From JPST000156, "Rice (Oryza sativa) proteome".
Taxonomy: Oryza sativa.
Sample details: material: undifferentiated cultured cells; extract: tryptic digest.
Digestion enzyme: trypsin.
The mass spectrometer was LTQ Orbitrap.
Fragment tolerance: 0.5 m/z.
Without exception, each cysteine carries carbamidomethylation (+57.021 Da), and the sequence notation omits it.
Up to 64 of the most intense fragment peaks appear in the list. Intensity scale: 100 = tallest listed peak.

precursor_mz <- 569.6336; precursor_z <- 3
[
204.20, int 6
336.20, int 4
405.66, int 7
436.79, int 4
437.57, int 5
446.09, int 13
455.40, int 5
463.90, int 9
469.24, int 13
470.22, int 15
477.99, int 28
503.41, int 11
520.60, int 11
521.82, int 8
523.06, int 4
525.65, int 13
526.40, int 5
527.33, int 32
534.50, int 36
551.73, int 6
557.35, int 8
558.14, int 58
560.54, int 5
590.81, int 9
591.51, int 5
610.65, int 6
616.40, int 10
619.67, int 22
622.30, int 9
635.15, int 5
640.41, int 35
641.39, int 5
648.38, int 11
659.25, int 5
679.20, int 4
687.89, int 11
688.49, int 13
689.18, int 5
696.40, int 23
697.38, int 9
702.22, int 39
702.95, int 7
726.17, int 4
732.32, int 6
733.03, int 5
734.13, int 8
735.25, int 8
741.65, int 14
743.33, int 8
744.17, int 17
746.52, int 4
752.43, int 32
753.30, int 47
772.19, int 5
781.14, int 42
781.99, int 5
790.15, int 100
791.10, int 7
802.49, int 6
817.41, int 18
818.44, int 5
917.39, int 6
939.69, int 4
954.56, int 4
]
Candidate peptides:
* KPEDYLAHLLGHEGK (99%)
Modifications: none
Molecular formula: C77H119N21O23
Theoretical neutral mass: 1705.8788 Da
Explained intensity: 54%
Bonds covered: 10 of 14
Annotation:
- y2, 204.20
- y4 or b4, 470.22
- b8++, 477.99
- y5, 527.33
- b9++, 534.50
- b10++, 590.81
- y11++ or b11++, 619.67
- y6-H2O, 622.30
- y6, 640.41
- y6 M+1, 641.39
- b12++, 687.89
- y13++, 741.65
- b13-H2O++, 743.33
- b6, 746.52
- b13++, 752.43
- y7, 753.30
- b14++, 781.14
- y14++, 790.15
- b7, 817.41
- b7 M+1, 818.44
- b8, 954.56